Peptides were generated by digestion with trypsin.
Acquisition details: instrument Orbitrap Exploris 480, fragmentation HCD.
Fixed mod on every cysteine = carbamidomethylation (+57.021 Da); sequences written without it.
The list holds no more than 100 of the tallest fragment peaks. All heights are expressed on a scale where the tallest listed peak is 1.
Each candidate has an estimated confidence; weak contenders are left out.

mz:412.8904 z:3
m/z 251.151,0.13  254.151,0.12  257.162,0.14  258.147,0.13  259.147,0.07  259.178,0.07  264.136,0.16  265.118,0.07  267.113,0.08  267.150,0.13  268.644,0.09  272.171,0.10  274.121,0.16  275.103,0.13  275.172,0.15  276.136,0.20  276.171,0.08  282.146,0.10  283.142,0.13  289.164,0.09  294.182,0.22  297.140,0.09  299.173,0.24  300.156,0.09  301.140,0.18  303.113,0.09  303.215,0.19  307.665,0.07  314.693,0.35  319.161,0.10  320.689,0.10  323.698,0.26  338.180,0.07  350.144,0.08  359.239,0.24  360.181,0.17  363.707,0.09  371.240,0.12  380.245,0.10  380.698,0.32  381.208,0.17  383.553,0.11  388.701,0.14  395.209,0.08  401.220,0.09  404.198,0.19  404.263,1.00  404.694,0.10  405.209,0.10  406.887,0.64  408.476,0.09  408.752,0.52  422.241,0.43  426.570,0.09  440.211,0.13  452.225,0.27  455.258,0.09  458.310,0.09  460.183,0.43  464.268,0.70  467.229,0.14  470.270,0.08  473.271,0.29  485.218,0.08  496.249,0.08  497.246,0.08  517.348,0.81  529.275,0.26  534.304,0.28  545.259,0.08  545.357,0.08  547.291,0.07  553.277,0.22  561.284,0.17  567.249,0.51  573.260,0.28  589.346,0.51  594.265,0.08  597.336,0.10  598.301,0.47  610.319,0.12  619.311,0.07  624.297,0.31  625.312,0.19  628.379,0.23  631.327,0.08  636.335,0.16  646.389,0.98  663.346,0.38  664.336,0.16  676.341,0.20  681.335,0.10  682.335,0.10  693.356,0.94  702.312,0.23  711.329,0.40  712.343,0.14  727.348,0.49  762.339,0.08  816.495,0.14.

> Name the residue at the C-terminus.
R = arginine.

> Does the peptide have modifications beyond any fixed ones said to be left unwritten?
No.

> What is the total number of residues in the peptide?
It has 10 residues.

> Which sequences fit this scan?
QYEGIEITKR
Reliability: confident, 99%
Other candidates: none in contention

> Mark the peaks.
259.178 y4^2+; 264.136 a2; 274.121 b2-18; 275.103 b2-17; 282.146 internal EGI-18; 300.156 internal EGI; 303.215 y2; 314.693 y5-18^2+; 323.698 y5^2+; 371.240 y6-18^2+; 380.245 y6^2+; 404.263 y3; 406.887 prec-18^3+; 408.752 y7^2+; 460.183 b4-18; 464.268 y8-18^2+; 473.271 y8^2+; 517.348 y4; 628.379 y5-18; 646.389 y5; 702.312 b6-18; 816.495 y7

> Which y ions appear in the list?
y2, y3, y4, y5, y6, y7 and y8.

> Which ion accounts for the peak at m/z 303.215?
Ion y2 is the peak at m/z 303.215: the last 2 residues (KR), charge 1+.